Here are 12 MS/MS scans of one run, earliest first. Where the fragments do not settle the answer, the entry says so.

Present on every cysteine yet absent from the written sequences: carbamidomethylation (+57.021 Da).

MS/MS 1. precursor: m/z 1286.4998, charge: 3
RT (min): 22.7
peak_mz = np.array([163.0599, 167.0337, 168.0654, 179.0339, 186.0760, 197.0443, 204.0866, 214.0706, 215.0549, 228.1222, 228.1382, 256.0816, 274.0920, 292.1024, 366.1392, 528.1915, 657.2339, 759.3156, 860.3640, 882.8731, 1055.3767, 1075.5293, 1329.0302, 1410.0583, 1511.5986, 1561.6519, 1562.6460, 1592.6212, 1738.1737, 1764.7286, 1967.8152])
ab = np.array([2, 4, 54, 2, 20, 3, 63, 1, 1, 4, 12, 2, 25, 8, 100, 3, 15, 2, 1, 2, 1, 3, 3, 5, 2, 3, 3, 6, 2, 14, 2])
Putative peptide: not identified

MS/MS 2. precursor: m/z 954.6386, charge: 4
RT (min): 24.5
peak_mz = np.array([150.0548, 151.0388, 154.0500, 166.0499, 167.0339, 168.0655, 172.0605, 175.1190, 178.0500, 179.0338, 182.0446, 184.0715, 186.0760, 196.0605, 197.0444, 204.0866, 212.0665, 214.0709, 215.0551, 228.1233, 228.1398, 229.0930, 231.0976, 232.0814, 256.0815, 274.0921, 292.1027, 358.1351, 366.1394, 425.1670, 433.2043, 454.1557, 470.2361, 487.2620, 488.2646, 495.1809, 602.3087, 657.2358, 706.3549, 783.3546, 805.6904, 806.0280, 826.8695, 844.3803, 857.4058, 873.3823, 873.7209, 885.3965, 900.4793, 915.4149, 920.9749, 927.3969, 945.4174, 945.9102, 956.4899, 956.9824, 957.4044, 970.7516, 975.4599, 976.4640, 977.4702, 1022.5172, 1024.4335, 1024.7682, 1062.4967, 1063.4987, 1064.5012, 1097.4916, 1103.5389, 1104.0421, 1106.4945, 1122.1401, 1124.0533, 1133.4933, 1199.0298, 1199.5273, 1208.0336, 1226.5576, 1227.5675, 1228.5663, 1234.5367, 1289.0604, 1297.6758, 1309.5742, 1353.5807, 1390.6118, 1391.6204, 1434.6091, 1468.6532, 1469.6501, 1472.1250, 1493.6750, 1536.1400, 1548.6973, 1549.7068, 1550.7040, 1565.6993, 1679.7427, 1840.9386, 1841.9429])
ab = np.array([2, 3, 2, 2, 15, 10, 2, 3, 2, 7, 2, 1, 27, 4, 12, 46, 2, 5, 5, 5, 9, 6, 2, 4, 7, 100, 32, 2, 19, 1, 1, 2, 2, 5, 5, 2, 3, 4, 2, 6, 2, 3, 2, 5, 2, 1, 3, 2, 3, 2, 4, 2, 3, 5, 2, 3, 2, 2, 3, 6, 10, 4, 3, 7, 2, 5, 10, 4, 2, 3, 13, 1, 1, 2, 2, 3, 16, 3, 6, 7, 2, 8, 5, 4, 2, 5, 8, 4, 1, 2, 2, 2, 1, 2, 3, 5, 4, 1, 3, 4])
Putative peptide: EETTVSPPHTSMAPAQDEER with O-linked sugar of composition HexNAc2Hex2NeuAc3 (+1603.551 Da) (unlocalised) (high, 90%)
Marked peaks: ox NeuAc-H2O (274.0921); ox HexNAc (204.0866); ox NeuAc (292.1027); ox HexNAc-H2O (186.0760); ox HexHexNAc (366.1394); Y1++ (1208.0336); Y0++ (1106.4945); ox HexNAc-2H2O (168.0655); y14++ (783.3546); b18-H2O++ (945.9102); y7 (844.3803); ox HexHexNAcNeuAc (657.2358); y14 (1565.6993); y1 (175.1190); Y1+++ M+1 (806.0280); y15++ (826.8695); y12-H2O (1353.5807); y13 M+1 (1469.6501); y10 (1133.4933); y11 (1234.5367); a2 (231.0976); Y1+++ (805.6904); y8 (915.4149); y3 (433.2043); y13 (1468.6532)

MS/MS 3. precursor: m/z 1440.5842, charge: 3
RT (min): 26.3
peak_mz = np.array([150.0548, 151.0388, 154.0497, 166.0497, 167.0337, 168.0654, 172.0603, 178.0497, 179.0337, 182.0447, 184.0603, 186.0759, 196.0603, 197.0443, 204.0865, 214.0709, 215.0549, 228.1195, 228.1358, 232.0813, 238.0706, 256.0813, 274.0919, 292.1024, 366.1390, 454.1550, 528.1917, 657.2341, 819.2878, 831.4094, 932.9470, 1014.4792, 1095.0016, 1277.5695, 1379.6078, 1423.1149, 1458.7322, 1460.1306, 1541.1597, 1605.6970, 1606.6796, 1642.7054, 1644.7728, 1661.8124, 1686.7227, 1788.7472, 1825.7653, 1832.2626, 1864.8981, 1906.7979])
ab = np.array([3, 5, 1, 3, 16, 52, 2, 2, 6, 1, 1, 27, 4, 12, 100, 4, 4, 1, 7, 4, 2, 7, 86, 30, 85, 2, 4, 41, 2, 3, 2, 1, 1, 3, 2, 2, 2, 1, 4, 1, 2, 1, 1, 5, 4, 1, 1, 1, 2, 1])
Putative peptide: none found

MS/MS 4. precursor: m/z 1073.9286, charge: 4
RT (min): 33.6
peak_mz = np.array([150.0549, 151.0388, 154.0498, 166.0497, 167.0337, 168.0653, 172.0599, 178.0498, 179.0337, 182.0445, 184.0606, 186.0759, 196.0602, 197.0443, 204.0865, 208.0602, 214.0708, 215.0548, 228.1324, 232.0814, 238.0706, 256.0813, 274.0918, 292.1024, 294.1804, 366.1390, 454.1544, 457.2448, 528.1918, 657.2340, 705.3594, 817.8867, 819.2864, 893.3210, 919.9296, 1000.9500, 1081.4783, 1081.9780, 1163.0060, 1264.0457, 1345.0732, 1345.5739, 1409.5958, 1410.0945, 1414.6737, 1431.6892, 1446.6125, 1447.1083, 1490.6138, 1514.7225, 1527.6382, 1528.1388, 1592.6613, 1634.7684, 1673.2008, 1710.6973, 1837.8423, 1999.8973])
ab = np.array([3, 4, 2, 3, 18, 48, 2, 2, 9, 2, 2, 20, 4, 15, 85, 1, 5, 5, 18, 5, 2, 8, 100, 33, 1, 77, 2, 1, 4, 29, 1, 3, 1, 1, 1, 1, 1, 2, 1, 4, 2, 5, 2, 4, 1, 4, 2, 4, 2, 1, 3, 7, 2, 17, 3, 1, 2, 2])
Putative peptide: LNAENN[Glycan:HexNAc5Hex6NeuAc3]ATFYFK (high, 90%)
Marked peaks: ox NeuAc-H2O (274.0918); ox HexNAc (204.0865); ox HexHexNAc (366.1390); ox HexNAc-2H2O (168.0653); ox NeuAc (292.1024); ox HexHexNAcNeuAc (657.2340); ox HexNAc-H2O (186.0759); b2 (228.1324); Y1 (1634.7684); Y0 (1431.6892); ox Hex2HexNAc (528.1918); Y1++ (817.8867); Y3 (1999.8973); Y4++ M+1 (1081.9780); Y2 (1837.8423); y5 (705.3594); Y4++ (1081.4783); y3 (457.2448); y2 (294.1804)

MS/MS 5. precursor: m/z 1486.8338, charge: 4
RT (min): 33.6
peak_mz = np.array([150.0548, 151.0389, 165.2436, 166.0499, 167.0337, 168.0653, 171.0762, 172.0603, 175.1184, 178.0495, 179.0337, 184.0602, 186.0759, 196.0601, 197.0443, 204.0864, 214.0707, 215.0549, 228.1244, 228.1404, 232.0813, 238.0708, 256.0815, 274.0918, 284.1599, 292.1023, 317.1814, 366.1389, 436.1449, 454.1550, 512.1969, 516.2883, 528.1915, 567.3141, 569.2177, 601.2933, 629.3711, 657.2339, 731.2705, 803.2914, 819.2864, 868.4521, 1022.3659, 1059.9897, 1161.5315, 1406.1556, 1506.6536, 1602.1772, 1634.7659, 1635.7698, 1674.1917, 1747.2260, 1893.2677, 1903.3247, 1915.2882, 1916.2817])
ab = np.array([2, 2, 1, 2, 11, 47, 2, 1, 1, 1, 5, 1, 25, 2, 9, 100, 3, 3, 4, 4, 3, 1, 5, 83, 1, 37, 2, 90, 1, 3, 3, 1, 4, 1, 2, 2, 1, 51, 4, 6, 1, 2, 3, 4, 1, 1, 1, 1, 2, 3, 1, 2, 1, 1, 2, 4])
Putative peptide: QDQCIYNTTYLNVQR with an N-glycan of about 4028 Da, composition not settled (high, 90%)
Marked peaks: ox HexNAc (204.0864); ox HexHexNAc (366.1389); ox NeuAc-H2O (274.0918); ox HexHexNAcNeuAc (657.2339); ox HexNAc-2H2O (168.0653); ox NeuAc (292.1023); ox HexNAc-H2O (186.0759); ox Hex2HexNAc (528.1915); Y1++ (1059.9897); ox HexHexNAcFuc (512.1969); y4 (516.2883); y1 (175.1184); y5 (629.3711); Y2++ (1161.5315)

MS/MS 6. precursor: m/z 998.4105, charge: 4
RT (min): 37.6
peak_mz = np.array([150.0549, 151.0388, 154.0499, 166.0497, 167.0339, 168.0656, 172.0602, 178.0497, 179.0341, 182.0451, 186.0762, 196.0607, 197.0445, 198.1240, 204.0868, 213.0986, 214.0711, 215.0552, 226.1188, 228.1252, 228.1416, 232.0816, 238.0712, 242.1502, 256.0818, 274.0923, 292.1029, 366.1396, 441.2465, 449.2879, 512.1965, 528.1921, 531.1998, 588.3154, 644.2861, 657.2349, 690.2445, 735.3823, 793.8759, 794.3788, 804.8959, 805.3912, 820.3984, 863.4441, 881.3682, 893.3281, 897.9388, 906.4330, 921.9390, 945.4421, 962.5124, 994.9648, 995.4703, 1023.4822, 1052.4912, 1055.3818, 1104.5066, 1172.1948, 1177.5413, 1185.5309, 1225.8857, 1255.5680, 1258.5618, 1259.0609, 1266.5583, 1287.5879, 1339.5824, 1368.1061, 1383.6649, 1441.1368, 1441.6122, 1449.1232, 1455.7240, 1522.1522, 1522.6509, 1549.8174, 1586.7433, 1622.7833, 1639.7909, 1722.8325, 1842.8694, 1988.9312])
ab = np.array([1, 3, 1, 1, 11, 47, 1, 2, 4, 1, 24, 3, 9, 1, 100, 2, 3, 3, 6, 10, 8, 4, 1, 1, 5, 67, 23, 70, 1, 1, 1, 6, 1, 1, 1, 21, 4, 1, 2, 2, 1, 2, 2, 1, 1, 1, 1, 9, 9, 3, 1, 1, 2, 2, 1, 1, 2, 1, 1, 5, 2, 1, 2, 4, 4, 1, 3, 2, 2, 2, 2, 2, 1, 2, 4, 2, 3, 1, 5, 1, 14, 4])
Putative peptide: AGLQAFFQVQECN[Glycan:HexNAc4Hex5Fuc1NeuAc2]K (high, 90%)
Marked peaks: ox HexNAc (204.0868); ox HexHexNAc (366.1396); ox NeuAc-H2O (274.0923); ox HexNAc-2H2O (168.0656); ox HexNAc-H2O (186.0762); ox NeuAc (292.1029); ox HexHexNAcNeuAc (657.2349); Y1 (1842.8694); Y1++ (921.9390); ox Hex2HexNAc (528.1921); Y0 (1639.7909); Y4++ (1185.5309); Y1+Fuc (1988.9312); Y5++ (1266.5583); Y3++ (1104.5066); Y2++ (1023.4822); Y0++ (820.3984); Y1+Fuc++ M+1 (995.4703); b7 (735.3823); b3 (242.1502); b6 (588.3154); y8 (1052.4912); b9 (962.5124); ox HexHexNAcFuc (512.1965); Y1+Fuc++ (994.9648); b5 (441.2465); b8 (863.4441)

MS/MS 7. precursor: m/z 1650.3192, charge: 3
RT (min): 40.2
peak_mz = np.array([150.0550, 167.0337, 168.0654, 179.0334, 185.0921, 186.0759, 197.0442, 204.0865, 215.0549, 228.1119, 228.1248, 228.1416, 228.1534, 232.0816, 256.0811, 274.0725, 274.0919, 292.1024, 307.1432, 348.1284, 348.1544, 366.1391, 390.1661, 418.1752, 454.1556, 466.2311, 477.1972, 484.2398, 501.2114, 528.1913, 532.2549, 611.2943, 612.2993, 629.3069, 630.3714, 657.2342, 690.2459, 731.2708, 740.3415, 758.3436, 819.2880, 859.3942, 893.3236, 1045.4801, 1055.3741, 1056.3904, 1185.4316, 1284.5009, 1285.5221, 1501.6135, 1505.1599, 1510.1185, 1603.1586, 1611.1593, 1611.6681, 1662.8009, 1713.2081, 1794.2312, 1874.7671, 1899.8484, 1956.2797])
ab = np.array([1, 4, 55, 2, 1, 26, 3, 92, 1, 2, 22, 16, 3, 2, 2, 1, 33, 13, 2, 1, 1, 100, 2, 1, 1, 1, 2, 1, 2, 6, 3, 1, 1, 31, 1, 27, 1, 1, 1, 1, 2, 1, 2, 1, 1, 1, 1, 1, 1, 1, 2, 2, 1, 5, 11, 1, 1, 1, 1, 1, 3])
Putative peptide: SPYEMFGDEEVMCLNGNWTEPPQCK carrying about 1931 Da of N-glycan of unsettled composition (high, 90%)
Marked peaks: ox HexHexNAc (366.1391); ox HexNAc (204.0865); ox HexNAc-2H2O (168.0654); y5 (629.3069); ox HexNAc-H2O (186.0759); Y1++ M+1 (1611.6681); ox Hex2HexNAc (528.1913); Y1++ (1611.1593); y4 (532.2549); PYE internal (390.1661); b4 (477.1972); y2 (307.1432); b10 (1185.4316); y8 (1045.4801); y6-H2O (740.3415); y6 (758.3436); y3-NH3 (418.1752); b2 (185.0921); y7 (859.3942); b11 (1284.5009); b9 (1056.3904); b3 (348.1544); Y4++ (1874.7671)

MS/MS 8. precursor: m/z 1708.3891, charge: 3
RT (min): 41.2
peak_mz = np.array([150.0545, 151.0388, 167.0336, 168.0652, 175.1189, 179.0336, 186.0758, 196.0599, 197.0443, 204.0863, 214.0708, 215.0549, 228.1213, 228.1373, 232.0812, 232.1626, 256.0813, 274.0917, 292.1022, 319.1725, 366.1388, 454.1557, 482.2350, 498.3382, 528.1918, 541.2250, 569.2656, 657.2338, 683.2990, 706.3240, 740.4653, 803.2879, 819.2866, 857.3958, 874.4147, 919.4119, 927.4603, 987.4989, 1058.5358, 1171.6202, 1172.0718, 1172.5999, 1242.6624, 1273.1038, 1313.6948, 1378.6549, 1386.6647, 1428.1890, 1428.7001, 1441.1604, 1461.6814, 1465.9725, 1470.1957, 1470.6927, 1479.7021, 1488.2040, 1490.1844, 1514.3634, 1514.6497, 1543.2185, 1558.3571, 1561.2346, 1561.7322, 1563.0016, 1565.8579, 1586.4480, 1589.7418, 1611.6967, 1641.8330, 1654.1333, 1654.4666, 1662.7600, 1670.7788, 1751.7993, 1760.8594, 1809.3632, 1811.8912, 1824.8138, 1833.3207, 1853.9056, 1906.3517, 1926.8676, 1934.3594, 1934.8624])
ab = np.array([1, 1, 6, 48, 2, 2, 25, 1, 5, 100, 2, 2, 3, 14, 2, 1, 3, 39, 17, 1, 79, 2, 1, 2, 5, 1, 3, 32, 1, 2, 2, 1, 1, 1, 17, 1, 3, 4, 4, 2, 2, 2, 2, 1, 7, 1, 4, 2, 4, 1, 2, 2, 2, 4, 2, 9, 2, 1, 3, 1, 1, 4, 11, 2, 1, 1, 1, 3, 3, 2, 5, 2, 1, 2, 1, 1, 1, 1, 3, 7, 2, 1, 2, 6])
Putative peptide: N[Glycan:HexNAc4Hex5Fuc1NeuAc2]ISDGFDGIPDNVDAALALPAHSYSGR (high, 90%)
Marked peaks: ox HexNAc (204.0863); ox HexHexNAc (366.1388); ox HexNAc-2H2O (168.0652); ox NeuAc-H2O (274.0917); ox HexHexNAcNeuAc (657.2338); ox HexNAc-H2O (186.0758); y8 (874.4147); ox NeuAc (292.1022); b2 (228.1373); Y1+Fuc++ M+1 (1561.7322); Y1++ (1488.2040); y18 (1853.9056); y13 (1313.6948); ox Hex2HexNAc (528.1918); Y1+Fuc++ (1561.2346); Y0++ (1386.6647); y10 (1058.5358); y9 (987.4989); y16 (1641.8330); y18++ (927.4603); y5 (569.2656); y11 (1171.6202); Y4++ (1751.7993); y6 (706.3240); y12 (1242.6624); y1 (175.1189); y23++ (1172.0718); Y2+Fuc++ (1662.7600); PDNVD internal (541.2250); Y2++ (1589.7418); y3 (319.1725); b9 (919.4119); Y3++ (1670.7788); y8-NH3 (857.3958); y25++ (1273.1038); y4 (482.2350)

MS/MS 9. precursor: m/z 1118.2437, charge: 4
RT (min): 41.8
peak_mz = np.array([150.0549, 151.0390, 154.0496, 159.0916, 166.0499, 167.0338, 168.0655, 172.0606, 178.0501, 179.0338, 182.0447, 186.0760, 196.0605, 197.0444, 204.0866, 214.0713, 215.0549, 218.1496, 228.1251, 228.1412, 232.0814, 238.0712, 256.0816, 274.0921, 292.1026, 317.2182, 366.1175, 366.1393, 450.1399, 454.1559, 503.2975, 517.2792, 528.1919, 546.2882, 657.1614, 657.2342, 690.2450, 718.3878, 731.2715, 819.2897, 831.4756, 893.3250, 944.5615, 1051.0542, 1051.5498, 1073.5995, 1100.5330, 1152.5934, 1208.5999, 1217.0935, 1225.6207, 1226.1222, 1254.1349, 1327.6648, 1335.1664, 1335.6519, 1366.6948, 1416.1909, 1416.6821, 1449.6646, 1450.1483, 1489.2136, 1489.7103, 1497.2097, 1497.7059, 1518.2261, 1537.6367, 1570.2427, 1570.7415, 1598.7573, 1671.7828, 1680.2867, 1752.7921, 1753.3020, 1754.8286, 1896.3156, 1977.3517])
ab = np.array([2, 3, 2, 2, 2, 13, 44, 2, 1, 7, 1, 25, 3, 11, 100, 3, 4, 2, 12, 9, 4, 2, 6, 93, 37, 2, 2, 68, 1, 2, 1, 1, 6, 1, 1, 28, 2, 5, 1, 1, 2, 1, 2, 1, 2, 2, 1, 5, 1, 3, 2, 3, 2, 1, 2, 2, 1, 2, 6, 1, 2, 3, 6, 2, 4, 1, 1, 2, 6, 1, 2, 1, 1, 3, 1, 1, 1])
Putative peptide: VLSNNSDANLELINTWVAK, glycosylated (about 2368 Da of glycan, composition uncertain), taking the precursor as the M+1 isotope peak (high, 90%)
Marked peaks: ox HexNAc (204.0866); ox NeuAc-H2O (274.0921); ox HexHexNAc (366.1393); ox HexNAc-2H2O (168.0655); ox NeuAc (292.1026); ox HexHexNAcNeuAc (657.2342); ox HexNAc-H2O (186.0760); ox Hex2HexNAc (528.1919); Y1++ (1152.5934); y6 (718.3878); Y5++ M+1 (1497.7059); Y1+Fuc++ M+1 (1226.1222); Y3++ (1335.1664); y8 (944.5615); Y5++ (1497.2097); y7 (831.4756); y2 (218.1496); Y0++ M+1 (1051.5498); immonium W (159.0916); y9 (1073.5995); Y4++ (1416.1909); Y1+Fuc++ (1225.6207); Y2++ (1254.1349); y3 (317.2182); y4 (503.2975); b13-NH3 (1366.6948); Y0++ (1051.0542)

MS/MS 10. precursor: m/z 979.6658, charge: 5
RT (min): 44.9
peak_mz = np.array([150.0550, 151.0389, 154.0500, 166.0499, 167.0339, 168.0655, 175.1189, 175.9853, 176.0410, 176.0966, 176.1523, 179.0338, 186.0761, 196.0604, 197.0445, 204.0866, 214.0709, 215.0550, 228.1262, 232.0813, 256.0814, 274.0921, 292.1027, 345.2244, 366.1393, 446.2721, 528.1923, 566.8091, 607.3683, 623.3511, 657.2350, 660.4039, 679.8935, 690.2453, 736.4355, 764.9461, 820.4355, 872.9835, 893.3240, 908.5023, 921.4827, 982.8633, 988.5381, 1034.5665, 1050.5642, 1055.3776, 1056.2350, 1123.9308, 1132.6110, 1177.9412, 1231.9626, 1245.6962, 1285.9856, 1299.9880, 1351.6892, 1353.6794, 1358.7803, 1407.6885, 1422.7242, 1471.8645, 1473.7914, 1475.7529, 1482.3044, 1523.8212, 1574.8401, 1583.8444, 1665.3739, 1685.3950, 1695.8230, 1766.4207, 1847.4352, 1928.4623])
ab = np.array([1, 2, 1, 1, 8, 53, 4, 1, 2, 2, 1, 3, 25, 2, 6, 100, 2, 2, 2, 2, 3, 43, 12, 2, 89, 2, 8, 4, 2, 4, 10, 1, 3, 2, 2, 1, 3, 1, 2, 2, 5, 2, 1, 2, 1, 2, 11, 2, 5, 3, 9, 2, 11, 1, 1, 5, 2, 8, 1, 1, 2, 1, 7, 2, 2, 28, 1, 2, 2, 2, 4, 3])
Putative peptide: LSLHRPALEDLLLGSEANLTCTLTGLR plus an N-glycan near 1931 Da; its composition is open (high, 90%)
Marked peaks: ox HexNAc (204.0866); ox HexHexNAc (366.1393); ox HexNAc-2H2O (168.0655); Y1++ (1583.8444); ox HexNAc-H2O (186.0761); Y1+++ (1056.2350); Y5+++ (1285.9856); Y4+++ (1231.9626); ox Hex2HexNAc (528.1923); Y0++ (1482.3044); b10 (1132.6110); y8 (921.4827); b11++ (623.3511); Y4++ (1847.4352); b10++ (566.8091); y1 (175.1189); Y5++ (1928.4623); b12++ (679.8935); Y3+++ (1177.9412); y7 (820.4355); y3 (345.2244); y4 (446.2721); b13++ (736.4355); Y3++ (1766.4207); Y2+++ (1123.9308); b12 (1358.7803); y9 (1034.5665); b5 (607.3683); Y2++ (1685.3950); b11 (1245.6962); b17++ (908.5023); y6 (660.4039); b16++ (872.9835); b14++ (764.9461); b13 (1471.8645); Y0+++ (988.5381)

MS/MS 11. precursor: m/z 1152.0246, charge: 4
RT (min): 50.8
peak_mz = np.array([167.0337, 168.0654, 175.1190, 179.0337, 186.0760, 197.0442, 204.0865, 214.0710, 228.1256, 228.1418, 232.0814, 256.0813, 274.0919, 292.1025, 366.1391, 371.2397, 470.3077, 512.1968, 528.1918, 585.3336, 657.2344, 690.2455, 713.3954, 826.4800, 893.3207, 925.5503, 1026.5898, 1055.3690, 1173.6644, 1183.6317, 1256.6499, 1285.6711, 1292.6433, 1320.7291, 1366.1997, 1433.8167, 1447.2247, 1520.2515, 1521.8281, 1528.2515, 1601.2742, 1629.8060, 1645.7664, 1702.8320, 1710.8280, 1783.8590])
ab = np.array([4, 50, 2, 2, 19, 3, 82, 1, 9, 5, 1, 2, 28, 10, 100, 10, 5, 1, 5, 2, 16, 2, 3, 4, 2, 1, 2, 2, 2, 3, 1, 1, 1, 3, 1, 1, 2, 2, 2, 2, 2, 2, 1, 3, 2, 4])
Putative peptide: VSNQTLSLFFTVLQDVPVR carrying about 2442 Da of N-glycan of unsettled composition (high, 90%)
Marked peaks: ox HexHexNAc (366.1391); ox HexNAc (204.0865); ox HexNAc-2H2O (168.0654); ox HexNAc-H2O (186.0760); y3 (371.2397); ox Hex2HexNAc (528.1918); y4 (470.3077); y7 (826.4800); y6 (713.3954); y11 (1320.7291); Y1++ (1183.6317); y1 (175.1190); y10 (1173.6644); y5 (585.3336); y9 (1026.5898); Y5++ (1528.2515); Y4++ (1447.2247); y8 (925.5503); y12 (1433.8167); Y3++ (1366.1997); Y1+Fuc++ (1256.6499); ox HexHexNAcFuc (512.1968)

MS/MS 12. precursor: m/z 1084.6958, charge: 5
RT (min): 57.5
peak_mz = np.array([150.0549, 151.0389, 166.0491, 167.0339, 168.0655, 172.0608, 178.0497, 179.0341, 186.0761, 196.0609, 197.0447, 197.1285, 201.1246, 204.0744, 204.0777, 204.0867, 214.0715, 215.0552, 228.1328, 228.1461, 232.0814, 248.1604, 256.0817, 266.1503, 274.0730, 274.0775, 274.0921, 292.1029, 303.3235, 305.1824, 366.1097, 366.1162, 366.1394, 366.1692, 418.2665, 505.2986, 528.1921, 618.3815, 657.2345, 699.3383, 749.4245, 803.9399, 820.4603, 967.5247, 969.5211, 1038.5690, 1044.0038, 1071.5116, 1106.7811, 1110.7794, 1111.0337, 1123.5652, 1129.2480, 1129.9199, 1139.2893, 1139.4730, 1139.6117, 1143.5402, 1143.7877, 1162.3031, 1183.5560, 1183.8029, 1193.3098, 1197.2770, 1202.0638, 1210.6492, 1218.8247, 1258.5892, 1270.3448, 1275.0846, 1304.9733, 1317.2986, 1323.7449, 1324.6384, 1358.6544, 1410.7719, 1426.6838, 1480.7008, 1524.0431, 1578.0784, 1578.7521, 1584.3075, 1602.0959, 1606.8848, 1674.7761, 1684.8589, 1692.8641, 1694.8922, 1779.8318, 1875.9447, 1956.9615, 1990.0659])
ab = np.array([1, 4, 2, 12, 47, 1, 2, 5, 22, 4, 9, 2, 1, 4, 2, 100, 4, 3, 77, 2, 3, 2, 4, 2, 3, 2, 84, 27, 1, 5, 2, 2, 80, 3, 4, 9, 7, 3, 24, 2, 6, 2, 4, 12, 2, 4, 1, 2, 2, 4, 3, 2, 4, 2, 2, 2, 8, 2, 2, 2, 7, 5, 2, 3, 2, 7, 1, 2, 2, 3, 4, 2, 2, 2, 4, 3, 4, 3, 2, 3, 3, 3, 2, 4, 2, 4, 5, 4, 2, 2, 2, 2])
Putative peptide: QLAHQSN[Glycan:HexNAc4Hex7NeuAc1]STNIFFSPVSIATAFAMLSLGTK (high, 90%)
Marked peaks: ox HexNAc (204.0867); ox NeuAc-H2O (274.0921); ox HexHexNAc (366.1394); NI internal (228.1328); ox HexNAc-2H2O (168.0655); ox NeuAc (292.1029); ox HexHexNAcNeuAc (657.2345); ox HexNAc-H2O (186.0761); y9 (967.5247); y5 (505.2986); y11 (1139.6117); ox Hex2HexNAc (528.1921); y12 (1210.6492); y7 (749.4245); Y1++ (1692.8641); y3 (305.1824); y4 (418.2665); y10 (1038.5690); y8 (820.4603); Y5+++ (1358.6544); y16 (1606.8848); y6 (618.3815); y14 (1410.7719); y2 (248.1604); PV internal (197.1285); y13 (1323.7449); b12-NH3 (1324.6384); y16++ (803.9399); y4-NH3++ (201.1246)

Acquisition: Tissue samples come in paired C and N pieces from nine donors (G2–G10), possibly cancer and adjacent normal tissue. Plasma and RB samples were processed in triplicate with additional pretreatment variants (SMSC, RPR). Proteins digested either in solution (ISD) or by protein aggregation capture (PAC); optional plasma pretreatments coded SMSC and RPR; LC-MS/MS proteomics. Recorded for this sample: material: serum. Peptides were generated by digestion with trypsin. MS2 fragmentation method: HCD.